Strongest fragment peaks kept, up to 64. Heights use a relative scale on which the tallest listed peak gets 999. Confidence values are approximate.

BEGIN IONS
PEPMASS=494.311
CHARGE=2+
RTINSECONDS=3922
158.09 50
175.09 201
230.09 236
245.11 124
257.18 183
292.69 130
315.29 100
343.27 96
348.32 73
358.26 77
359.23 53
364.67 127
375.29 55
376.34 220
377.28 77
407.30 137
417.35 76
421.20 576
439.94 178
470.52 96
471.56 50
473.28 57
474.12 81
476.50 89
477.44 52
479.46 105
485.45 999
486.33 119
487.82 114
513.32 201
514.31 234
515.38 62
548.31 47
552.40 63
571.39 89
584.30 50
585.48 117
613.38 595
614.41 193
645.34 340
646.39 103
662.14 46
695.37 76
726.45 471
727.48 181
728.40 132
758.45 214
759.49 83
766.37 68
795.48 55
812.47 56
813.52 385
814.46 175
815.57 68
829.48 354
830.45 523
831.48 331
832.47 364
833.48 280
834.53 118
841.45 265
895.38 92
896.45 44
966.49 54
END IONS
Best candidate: [TMT6plex]-LGNVLSR
Match confidence: 50%
Competing matches: [TMT6plex]-LGNVISR [50%]
I/L variants: identical fragment masses.
Assigned peaks (first sequence): 485.45: parent-H2O++; 613.38: b4; 726.45: b5; 813.52: b6; 645.34: y6; 514.31: b3; 175.09: y1; 614.41: b4 M+1; 727.48: b5 M+1; 814.46: b6 M+1; 245.11: y2-NH3; 646.39: y6 M+1; 315.29: a1; 343.27: b1; 358.26: y3-NH3; 515.38: b3 M+1; 375.29: y3; 795.48: b6-H2O; 158.09: y1-NH3

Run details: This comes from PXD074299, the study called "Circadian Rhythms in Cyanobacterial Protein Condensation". The sample under study is from Synechococcus elongatus PCC 7942 = FACHB-805. Conditions of this sample: strain: PCC 7942; time: dusk; extract: insoluble pellet fraction. Protease: trypsin. Spectra were recorded on Orbitrap Fusion Lumos using CID fragmentation. Fragments were measured at unit resolution, so match them within 0.5 m/z.